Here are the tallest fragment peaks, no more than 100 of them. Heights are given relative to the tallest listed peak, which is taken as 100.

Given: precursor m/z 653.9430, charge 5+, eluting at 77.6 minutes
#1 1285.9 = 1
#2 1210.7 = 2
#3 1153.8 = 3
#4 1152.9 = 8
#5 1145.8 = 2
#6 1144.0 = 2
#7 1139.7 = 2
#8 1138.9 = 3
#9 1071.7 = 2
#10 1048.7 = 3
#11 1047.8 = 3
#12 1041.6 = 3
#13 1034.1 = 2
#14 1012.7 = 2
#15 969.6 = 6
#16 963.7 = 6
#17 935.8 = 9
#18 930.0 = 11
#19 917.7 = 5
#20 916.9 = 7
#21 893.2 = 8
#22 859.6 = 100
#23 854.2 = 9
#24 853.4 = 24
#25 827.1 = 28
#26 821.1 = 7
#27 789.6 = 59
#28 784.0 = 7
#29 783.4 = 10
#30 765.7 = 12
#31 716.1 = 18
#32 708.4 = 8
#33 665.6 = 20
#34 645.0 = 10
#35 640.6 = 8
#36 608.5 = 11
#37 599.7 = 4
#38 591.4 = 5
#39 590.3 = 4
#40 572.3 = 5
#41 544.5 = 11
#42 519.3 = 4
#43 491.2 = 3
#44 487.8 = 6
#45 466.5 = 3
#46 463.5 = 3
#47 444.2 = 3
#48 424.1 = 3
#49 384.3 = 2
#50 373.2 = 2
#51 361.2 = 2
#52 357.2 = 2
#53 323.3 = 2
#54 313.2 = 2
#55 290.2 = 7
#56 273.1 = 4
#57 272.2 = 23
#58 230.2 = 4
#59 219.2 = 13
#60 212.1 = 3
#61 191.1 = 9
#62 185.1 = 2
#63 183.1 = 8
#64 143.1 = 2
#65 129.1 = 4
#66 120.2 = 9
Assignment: FAAATGATPIAGRFTPGTFTNQIQAAFREPR
P(correct): 0.99
Theoretical neutral mass: 3264.6792 Da; Backbone bonds with an ion: 13 of 30; Residues the ladder does not order: F1-A2, T8-P9, I10-F19, Q24-E29, P30-R31
Ion assignments:
* 120.2 = immonium F
* 191.1 = a2
* 219.2 = b2
* 272.2 = y2
* 290.2 = b3
* 361.2 = b4
* 384.3 = y3-NH3
* 444.2 = b5-H2O
* 487.8 = y8++
* 519.3 = b6
* 544.5 = y9++
* 572.3 = b7-H2O
* 590.3 = b7
* 608.5 = y10++
* 665.6 = y11++
* 716.1 = y12++
* 765.7 = y20+++ or b16++
* 789.6 = y13++ or y21+++
* 827.1 = y22+++
* 935.8 = y26+++

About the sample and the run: The sample was prepared from Homo sapiens. Recorded for this sample: strain: HEK293T; material: cells; extract: GFP-Trap immunoprecipitate, on-bead tryptic digest. Protease: trypsin. The instrument in this experiment was Orbitrap Fusion; ions were fragmented by HCD. Fragments were measured at unit resolution, so match them within 0.5 m/z.